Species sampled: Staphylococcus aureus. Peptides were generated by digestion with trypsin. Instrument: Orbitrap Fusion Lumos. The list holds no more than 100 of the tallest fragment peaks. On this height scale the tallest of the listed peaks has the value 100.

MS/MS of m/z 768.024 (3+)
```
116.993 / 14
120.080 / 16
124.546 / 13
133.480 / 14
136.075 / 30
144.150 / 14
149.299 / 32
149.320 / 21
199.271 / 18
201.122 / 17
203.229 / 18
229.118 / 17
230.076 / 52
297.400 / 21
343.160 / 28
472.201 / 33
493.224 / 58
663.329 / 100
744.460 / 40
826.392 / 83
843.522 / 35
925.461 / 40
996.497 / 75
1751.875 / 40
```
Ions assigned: y5 493.224; y7 +GI 663.329; y8 +Y 826.392; y9 +V 925.461; y10 +A 996.497; b2 +DN 230.076; b3 +L 343.160; b4 +E 472.201; internal IS 201.122; internal DL 229.118; immonium F 120.080; immonium Y 136.075
Call: DNLEMFNDLDVAVYGISGDSK
P(correct): 0.90
Lower-ranked matches: none found
Modifications: none
Explained intensity: 66%
Cleavages seen: 8 of 20
Measured neutral mass: 2301.050 Da